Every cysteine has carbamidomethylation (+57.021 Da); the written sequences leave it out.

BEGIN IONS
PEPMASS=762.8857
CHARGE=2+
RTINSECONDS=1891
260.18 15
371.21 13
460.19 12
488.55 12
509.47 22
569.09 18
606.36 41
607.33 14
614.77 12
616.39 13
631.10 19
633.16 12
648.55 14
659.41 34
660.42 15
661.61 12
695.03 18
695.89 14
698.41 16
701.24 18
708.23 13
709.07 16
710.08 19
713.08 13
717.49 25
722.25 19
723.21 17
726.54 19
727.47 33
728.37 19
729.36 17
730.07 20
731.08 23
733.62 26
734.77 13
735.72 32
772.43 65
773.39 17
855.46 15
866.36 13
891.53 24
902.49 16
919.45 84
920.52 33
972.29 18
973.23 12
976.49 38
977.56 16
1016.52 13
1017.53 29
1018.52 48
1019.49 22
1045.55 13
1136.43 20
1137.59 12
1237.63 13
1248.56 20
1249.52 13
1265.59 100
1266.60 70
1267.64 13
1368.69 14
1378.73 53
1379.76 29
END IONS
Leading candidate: RPQNYLFGCELK (prob. 99%)
Calculated monoisotopic mass: 1523.7555 Da
Intensity explained: 52%
Bond coverage: 8 of 11
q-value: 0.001
From protein: Nucleophosmin (NPM1, P06748)
Position in protein: 13-24
Taxon: Homo sapiens
Observed mass: 1523.757 Da
Peptide ends: one end was not made by the enzyme
Assignments: b10 (1265.59) | b7 (919.45) | b10 iso1 (1266.60) | b6 (772.43) | b11 (1378.73) | y5 (606.36) | b8 (976.49) | b5 (659.41) | b7 iso1 (920.52) | b11 iso1 (1379.76) | a7 (891.53) | b9 (1136.43) | b10-NH3 (1248.56) | b6 iso1 (773.39) | b7-NH3 (902.49) | b8 iso1 (977.56) | b5 iso1 (660.42) | y2 (260.18) | y11 (1368.69) | y5 iso1 (607.33) | y3-H2O (371.21) | y7 (866.36) | b10-NH3 iso1 (1249.52) | a10 (1237.63) | b9 iso1 (1137.59)

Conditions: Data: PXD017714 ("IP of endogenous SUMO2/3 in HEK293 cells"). Organism of origin: Homo sapiens. NEM-treated cells lysed under denaturing conditions, SUMO2/3 immunoprecipitation with peptide elution, TCA precipitation, reduction/alkylation, trypsin digestion, C18 cleanup; label-free nanoLC-MS/MS (60 min C18 gradient) on LTQ Orbitrap Elite, data-dependent acquisition. Conditions of this sample: strain: HEK293 Flp-In T-REx; material: cells; genotype: tetracycline-inducible BirA*-glucocorticoid receptor (wild type GR); treatment: vehicle (ethanol); time: 2 h; temperature: 37 °C (no heat shock); extract: SUMO2/3 immunoprecipitation. Proteolysis: trypsin. For these measurements the instrument was LTQ Orbitrap Elite and fragmentation was done by CID. Fragment masses are of low resolution, good to about 0.5 m/z.